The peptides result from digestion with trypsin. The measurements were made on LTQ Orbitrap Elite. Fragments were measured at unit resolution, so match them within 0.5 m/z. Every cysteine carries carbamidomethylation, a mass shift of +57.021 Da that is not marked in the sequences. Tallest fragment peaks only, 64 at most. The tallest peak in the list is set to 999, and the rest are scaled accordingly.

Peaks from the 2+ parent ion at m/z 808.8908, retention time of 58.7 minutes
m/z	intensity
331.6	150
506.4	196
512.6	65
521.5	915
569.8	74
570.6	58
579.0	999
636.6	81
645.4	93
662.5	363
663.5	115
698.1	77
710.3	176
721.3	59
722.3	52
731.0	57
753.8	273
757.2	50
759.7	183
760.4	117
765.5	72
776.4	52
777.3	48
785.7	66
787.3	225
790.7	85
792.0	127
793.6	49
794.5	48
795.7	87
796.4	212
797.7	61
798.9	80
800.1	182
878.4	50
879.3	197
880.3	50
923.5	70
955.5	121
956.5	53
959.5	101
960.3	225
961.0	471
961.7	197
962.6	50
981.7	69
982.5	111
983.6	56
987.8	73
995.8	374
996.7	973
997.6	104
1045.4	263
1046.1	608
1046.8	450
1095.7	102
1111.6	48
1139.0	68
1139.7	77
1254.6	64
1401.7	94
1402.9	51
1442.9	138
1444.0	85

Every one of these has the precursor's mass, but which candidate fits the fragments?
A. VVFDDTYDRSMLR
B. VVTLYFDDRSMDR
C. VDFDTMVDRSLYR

VVFDDTYDRSMLR, option A. Match counts for b and y ions: 12 for A, 5 for B and 6 for C.

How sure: 99%
Peak assignments:
mz,ion
506.4,y4
662.5,y5
521.5,y8(2+)
579.0,y9(2+)
636.6,y10(2+)
710.3,y11(2+)
759.7,y12(2+)
955.5,b8
1111.6,b9
1442.9,b12
645.4,y5-NH3
760.4,y6-NH3
923.5,y7-NH3
1139.7,y9-NH3
1254.6,y10-NH3
1401.7,y11-NH3
800.1,precursor-H2O(2+)
663.5,y5+i
956.5,b8+i
1402.9,y11-NH3+i
1444.0,b12+i